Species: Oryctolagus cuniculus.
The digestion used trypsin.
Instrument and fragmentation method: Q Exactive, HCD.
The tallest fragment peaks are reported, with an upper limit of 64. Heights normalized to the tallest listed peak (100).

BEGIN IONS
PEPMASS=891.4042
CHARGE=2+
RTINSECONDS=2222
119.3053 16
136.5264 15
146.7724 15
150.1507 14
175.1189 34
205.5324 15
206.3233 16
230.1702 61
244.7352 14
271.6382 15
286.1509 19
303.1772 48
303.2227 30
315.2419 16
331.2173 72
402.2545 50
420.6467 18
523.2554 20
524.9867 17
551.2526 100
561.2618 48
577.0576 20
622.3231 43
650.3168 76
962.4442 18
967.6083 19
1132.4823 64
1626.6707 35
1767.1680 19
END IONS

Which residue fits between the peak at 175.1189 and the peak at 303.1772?
The gap amounts to 128.0583; the matching residue is glutamine (Q) at residue mass 128.0586.

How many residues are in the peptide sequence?
It contains 14 residues.

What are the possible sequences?
[TMT6plex]-TAC[Methylthio]VPSQGSDEEQR (secure, 99%)

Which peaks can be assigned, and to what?
y1: 175.1189
cleaved tag: 230.1702
y2-NH3: 286.1509
y2: 303.1772
a1: 303.2227
b1: 331.2173
b2: 402.2545
a3: 523.2554
b3: 551.2526
y4: 561.2618
a4: 622.3231
b4: 650.3168
y10: 1132.4823

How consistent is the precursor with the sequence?
+0.9 ppm, based on a calculated m/z of 891.4034.

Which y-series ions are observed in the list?
y1, y2, y4 and y10.